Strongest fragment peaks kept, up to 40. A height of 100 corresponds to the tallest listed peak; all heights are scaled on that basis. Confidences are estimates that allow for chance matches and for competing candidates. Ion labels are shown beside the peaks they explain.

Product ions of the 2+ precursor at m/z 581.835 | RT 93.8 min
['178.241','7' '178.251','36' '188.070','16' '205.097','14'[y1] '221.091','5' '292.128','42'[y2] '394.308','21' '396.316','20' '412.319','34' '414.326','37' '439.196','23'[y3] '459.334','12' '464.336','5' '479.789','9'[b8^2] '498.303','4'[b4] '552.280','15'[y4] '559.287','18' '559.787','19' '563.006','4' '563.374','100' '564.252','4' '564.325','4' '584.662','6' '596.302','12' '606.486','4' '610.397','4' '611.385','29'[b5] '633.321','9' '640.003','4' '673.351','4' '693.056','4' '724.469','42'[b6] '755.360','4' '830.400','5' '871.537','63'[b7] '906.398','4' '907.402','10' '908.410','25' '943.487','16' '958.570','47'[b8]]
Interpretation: RVIEILFSW - 99%
Formula: C57H87N13O13; Calculated monoisotopic mass: 1161.6546 Da; Explained intensity: 39%; Backbone bonds with an ion: 5 of 8; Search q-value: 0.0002; Source protein: ADP-ribosylation factor-binding protein GGA2 (GGA2, Q9UJY4)

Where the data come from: organism=Homo sapiens. The sample: material: CD34-enriched hematopoietic progenitor cells from mobilized blood; clinical group: benign (no hematological malignancy); extract: HLA class I peptides (W6/32 immunoaffinity); method: nano-LC-MS/MS, Orbitrap Fusion Lumos, CID, positive. Was there a digestion step? No, the peptides were measured without protease treatment. Ions fragmented via CID.